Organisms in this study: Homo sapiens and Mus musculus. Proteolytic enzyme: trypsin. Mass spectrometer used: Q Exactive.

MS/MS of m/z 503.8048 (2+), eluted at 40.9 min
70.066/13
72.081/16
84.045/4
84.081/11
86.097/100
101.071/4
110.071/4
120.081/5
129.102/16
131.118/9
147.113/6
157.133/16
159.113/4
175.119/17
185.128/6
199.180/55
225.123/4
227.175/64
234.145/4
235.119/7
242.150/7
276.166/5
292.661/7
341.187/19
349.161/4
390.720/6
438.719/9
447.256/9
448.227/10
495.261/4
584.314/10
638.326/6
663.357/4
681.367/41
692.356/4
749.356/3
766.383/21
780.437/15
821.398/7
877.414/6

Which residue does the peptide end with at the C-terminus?
Lysine (K)

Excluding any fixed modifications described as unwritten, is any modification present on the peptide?
No modification to report.

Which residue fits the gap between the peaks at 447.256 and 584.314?
gap=137.058; residue=histidine (H); residue mass=137.059

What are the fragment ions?
imm(P) at 70.066, imm(V) at 72.081, imm(K-NH3) at 84.081, imm(L/I) at 86.097, imm(H) at 110.071, y1-H2O at 129.102, y1 at 147.113, a2 at 199.180, b2 at 227.175, y2 at 234.145, int PH at 235.119, y5^2 at 292.661, y6^2 at 341.187, int PHN at 349.161, y7^2 at 390.720, y4 at 447.256, int VPHN at 448.227, y5 at 584.314, y6-H2O at 663.357, y6 at 681.367, y7 at 780.437

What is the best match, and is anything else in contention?
- IIVPHNVSK [0.99]

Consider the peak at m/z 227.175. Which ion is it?
The ion b2 accounts for m/z 227.175: the first 2 residues (II), charge 1+.